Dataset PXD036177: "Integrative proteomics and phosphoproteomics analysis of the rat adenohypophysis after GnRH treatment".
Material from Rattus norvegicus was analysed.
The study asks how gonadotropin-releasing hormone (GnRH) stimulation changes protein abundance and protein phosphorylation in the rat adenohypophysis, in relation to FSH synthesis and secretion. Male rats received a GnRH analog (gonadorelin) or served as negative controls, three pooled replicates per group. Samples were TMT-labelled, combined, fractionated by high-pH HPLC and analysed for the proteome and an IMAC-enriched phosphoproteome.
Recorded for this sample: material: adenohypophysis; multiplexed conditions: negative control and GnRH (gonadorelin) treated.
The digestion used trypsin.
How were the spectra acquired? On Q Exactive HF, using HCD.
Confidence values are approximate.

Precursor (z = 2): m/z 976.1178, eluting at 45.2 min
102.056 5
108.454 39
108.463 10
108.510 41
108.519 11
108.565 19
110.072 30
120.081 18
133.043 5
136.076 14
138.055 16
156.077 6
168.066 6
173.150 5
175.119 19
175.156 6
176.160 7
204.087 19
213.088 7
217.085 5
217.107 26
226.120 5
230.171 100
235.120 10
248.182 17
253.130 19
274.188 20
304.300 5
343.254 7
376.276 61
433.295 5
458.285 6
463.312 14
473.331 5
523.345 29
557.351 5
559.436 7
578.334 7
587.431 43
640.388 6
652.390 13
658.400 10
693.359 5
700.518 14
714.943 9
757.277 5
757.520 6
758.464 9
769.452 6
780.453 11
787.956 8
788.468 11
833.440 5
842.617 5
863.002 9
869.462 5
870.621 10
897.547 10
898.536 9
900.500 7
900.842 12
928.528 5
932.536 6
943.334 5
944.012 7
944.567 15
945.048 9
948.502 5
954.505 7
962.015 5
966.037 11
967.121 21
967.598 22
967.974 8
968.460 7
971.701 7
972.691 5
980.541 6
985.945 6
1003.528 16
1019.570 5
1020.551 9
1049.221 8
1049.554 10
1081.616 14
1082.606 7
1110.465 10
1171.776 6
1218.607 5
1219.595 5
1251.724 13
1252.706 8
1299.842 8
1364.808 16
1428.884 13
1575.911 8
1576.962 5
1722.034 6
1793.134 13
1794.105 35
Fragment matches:
  376.276 y1+
  523.345 y2+
  652.390 y3+
  780.453 y4+
  1081.616 y7+
  1251.724 y9+
  1364.808 y10+
  587.431 b1+
  700.518 b2+
  757.520 b3+
  870.621 b4+
  1171.776 b7+
  1299.842 b8+
  1428.884 b9+
  714.943 b9++
  788.468 b10++
  559.436 a1+
  967.121 prec-H2O++
  967.598 prec-NH3++
  102.056 imm. E
  120.081 imm. F
  230.171 intact tag
Candidates, best first:
  [TMT6plex]-K[TMT6plex]LGITSLQEFK[TMT6plex] (0.99)
Chemical formula: C82[13C]12H158N17[15N]3O23
Monoisotopic mass: 1950.2122 Da
Error: +4.5 ppm
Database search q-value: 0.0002
Protein: Tumor protein D52 (Tpd52, A0ABK0LBP7)
Location: 208-218
Organism: Rattus norvegicus
Neutral mass: 1950.221 Da
Order not fixed by the main ion series: T5-L7